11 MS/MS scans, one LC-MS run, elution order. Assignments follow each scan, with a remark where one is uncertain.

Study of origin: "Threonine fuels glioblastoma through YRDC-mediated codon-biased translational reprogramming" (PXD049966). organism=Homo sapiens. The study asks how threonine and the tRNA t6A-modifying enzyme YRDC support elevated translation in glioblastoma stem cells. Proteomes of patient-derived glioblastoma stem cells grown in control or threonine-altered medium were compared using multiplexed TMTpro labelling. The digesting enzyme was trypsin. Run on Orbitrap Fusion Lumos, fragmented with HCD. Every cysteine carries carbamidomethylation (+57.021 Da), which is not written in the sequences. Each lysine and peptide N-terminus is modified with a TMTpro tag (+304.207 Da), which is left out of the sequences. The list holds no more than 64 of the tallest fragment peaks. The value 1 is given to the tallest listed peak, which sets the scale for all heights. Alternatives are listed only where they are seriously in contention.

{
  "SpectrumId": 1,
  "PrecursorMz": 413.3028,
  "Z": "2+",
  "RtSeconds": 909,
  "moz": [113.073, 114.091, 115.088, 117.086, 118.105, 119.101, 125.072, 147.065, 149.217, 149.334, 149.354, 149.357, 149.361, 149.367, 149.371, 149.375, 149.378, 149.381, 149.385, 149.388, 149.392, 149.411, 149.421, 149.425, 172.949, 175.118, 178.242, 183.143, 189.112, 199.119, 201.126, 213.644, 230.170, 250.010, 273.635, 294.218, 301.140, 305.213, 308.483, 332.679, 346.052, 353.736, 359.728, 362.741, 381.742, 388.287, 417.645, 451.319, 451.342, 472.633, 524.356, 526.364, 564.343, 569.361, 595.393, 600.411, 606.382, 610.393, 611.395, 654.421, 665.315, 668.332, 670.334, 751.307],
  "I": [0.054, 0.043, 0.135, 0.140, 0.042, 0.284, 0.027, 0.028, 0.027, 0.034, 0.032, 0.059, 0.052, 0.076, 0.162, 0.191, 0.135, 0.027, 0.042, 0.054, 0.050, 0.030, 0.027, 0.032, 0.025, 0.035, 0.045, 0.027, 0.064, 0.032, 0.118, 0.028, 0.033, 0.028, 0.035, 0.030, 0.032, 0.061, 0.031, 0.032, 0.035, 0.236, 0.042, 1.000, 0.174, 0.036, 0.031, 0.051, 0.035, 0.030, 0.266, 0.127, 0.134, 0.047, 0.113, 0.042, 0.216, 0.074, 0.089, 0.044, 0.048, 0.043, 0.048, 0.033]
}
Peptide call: no confident match

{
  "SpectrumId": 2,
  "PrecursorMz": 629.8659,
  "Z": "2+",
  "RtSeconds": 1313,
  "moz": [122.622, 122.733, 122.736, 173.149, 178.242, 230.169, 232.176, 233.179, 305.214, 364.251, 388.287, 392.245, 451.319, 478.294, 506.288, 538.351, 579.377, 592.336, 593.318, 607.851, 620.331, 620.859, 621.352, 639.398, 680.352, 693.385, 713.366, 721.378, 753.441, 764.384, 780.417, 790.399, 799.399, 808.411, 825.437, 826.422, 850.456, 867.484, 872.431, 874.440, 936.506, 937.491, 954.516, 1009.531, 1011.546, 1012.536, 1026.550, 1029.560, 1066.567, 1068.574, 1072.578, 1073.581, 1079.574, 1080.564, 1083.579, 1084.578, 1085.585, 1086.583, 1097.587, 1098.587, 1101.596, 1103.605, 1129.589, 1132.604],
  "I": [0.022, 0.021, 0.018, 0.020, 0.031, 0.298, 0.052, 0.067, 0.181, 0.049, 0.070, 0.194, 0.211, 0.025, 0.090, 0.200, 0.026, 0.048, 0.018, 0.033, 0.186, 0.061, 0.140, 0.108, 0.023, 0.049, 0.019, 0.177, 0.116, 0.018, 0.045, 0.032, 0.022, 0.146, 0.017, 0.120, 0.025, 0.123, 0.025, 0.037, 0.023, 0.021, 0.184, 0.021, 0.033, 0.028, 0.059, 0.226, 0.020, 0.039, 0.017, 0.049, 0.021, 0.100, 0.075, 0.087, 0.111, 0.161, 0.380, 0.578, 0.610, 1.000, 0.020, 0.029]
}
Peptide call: no peptide assigned

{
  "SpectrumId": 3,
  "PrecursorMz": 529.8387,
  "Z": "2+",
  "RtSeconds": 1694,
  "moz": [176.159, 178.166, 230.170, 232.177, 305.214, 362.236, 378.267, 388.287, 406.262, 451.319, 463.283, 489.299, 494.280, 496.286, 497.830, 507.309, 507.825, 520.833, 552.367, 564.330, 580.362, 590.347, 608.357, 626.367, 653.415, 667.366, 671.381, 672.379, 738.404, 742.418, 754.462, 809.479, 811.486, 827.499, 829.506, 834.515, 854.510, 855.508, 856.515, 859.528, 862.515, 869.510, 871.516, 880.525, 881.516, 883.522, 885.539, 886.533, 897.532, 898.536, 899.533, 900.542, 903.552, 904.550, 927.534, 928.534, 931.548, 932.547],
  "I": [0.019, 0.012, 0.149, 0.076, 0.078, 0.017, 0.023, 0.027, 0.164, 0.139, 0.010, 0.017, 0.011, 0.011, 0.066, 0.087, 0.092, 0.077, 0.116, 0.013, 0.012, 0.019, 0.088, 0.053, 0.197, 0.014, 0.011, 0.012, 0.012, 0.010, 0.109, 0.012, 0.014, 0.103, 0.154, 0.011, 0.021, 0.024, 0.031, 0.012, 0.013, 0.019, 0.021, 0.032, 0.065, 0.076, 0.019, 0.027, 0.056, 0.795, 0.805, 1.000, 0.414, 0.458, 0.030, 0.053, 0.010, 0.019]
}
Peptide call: unidentified

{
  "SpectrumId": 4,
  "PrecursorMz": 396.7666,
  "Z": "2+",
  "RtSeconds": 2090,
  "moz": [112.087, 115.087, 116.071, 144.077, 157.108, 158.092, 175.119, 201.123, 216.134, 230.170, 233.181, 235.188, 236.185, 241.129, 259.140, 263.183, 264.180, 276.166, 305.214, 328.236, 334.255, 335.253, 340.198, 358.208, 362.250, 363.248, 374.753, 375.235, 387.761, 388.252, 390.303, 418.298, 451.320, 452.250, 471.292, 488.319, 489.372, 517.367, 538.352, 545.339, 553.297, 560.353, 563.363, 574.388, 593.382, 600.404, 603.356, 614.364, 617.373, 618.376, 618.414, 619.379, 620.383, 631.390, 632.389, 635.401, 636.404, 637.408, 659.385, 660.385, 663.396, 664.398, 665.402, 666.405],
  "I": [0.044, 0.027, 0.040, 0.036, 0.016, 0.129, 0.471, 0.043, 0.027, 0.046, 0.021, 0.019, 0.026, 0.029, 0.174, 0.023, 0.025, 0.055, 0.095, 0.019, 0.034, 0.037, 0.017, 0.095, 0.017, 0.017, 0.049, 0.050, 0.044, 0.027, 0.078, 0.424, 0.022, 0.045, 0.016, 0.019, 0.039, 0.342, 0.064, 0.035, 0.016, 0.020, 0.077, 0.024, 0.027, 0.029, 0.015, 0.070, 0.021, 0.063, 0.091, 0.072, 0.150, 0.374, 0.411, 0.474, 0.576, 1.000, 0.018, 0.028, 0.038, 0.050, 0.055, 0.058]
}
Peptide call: unidentified

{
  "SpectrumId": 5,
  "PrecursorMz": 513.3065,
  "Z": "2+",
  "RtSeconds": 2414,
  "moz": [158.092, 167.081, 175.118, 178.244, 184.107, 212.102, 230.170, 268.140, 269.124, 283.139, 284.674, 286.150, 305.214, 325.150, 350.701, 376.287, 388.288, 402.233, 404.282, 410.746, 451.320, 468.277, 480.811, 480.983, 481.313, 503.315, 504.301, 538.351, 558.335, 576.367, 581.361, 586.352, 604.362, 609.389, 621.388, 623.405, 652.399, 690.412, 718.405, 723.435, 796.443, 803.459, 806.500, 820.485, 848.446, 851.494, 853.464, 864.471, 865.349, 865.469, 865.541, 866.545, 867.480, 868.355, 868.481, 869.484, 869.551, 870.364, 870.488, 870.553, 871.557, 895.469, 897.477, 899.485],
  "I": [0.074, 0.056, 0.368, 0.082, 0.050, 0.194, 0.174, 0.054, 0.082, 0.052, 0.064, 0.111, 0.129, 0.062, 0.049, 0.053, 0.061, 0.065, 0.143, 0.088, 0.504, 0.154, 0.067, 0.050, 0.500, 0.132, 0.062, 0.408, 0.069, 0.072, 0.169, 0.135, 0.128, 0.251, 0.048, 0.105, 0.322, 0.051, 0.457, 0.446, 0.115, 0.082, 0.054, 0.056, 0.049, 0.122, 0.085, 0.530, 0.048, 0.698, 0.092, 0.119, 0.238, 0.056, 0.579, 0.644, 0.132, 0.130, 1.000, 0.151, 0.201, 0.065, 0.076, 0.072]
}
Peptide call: unknown

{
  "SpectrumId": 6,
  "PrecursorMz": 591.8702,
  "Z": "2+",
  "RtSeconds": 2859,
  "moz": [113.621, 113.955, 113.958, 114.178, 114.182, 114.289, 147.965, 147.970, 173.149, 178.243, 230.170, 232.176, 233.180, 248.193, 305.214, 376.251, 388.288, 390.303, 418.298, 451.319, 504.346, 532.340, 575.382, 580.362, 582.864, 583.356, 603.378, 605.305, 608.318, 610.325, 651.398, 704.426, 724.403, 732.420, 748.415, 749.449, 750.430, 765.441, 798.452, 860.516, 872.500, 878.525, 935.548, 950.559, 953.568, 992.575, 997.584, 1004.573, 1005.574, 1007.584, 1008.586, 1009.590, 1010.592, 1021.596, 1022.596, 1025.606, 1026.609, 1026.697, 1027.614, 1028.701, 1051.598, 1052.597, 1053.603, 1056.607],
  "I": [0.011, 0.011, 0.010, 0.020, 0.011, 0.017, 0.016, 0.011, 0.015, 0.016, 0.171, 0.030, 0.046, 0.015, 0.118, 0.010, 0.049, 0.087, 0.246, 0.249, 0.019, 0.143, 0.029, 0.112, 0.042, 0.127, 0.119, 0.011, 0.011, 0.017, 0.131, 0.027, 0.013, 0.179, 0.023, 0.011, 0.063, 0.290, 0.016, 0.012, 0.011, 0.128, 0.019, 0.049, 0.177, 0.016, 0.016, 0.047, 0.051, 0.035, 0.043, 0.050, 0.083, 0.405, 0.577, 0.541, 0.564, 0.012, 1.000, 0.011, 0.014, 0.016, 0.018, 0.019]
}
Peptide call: no reliable match

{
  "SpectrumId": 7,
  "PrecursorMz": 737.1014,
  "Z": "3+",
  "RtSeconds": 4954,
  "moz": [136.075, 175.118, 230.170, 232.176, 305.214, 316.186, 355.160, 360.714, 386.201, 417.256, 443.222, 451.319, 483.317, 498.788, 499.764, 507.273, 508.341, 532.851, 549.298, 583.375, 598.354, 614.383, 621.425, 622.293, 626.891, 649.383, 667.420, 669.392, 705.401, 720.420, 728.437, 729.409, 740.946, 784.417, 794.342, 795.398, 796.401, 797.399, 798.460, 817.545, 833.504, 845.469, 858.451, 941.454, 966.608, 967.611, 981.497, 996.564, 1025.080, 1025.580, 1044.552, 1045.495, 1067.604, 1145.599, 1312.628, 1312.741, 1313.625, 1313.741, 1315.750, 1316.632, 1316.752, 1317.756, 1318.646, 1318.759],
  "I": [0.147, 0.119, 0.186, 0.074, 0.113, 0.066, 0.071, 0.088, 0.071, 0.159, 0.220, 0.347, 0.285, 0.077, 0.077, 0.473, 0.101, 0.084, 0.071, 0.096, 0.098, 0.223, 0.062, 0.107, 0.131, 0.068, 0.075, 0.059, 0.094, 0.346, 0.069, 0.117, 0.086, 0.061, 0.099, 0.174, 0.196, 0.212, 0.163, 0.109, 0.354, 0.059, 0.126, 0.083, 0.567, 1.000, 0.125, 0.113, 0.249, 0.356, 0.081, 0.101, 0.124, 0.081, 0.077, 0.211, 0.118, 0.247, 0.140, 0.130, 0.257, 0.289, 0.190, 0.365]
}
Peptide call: not identified
A peptide near this m/z would explain some peaks: STVGALYAVGGM(+15.99)DAM(+15.99)K/3 at m/z 737.73, with 451.319 is y1, 598.354 is y2, 649.383 is b4, 669.392 is y3, 720.420 is b5, 784.417 is y4, 833.504 is b6, 996.564 is b7, 1045.495 is y7, 1067.604 is b8

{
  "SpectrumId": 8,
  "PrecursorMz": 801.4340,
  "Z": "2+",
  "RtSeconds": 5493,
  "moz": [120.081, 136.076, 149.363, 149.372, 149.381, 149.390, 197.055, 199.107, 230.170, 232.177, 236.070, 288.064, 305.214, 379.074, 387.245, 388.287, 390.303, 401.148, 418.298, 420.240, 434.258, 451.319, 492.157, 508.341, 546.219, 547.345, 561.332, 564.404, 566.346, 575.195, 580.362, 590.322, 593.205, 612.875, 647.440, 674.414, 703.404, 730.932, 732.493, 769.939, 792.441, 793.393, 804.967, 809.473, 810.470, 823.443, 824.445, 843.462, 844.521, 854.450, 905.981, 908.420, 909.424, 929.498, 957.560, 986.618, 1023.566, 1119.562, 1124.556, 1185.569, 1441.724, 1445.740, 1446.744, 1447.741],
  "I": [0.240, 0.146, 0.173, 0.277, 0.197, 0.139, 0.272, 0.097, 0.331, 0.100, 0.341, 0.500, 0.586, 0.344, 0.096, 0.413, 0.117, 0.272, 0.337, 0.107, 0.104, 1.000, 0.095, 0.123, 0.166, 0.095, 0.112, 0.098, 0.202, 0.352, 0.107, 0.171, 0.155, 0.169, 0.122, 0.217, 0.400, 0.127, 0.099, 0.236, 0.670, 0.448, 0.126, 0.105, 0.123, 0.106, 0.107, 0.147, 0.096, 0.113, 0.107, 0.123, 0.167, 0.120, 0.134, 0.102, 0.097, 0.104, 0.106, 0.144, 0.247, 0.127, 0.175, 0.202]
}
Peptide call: no peptide assigned

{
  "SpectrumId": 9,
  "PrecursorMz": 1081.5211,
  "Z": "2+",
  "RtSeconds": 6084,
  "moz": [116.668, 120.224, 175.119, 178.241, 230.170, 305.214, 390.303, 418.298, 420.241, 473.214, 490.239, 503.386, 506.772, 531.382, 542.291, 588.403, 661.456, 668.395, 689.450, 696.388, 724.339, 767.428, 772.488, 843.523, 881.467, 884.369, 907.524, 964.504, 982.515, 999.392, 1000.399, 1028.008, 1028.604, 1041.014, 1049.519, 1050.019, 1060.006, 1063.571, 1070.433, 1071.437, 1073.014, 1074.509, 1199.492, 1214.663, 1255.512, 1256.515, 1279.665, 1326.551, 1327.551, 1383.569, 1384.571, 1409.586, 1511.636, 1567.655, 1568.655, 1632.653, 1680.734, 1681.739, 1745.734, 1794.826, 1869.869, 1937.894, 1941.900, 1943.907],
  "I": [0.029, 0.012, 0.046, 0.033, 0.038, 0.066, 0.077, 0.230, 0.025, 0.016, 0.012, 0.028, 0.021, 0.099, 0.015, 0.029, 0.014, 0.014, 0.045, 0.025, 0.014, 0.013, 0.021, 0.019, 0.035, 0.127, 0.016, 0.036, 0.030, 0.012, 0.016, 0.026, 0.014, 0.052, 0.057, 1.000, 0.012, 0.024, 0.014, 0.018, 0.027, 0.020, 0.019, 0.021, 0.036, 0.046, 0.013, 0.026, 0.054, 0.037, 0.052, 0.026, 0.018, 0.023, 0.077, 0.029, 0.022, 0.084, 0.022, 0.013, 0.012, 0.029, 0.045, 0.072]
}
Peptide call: no reliable match

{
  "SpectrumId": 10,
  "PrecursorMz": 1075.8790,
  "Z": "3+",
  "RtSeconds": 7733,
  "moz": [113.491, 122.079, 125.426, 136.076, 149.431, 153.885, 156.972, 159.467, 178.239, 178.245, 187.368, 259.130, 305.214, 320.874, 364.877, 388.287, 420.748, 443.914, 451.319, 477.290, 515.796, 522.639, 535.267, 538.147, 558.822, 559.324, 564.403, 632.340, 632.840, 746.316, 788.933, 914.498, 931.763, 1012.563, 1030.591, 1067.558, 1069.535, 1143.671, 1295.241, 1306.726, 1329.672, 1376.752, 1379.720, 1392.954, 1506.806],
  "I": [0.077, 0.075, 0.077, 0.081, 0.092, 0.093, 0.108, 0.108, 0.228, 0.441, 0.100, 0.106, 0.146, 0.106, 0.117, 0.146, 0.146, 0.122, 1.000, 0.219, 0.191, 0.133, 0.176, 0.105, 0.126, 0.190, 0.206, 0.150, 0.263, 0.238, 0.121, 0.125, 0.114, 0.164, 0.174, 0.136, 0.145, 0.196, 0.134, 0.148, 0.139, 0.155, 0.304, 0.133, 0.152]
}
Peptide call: none found

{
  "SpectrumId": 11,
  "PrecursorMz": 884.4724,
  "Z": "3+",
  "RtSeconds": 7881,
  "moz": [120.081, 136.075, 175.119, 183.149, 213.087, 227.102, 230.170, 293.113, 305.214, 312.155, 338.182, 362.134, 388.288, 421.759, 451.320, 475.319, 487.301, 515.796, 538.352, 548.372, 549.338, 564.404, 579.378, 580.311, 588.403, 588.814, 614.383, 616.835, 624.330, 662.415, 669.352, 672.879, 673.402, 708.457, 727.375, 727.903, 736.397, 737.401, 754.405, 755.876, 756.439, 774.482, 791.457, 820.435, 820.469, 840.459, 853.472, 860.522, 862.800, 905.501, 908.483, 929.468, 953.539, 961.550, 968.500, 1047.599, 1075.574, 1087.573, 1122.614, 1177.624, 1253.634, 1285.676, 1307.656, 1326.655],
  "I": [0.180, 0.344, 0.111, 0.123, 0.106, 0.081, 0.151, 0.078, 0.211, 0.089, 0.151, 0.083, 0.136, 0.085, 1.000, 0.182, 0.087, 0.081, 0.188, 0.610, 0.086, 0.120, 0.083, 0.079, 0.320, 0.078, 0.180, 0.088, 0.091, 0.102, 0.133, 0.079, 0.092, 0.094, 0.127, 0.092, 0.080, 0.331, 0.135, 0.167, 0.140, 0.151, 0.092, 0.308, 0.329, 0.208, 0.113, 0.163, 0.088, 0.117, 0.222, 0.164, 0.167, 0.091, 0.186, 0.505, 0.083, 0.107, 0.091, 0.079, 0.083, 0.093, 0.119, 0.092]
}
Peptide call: no reliable match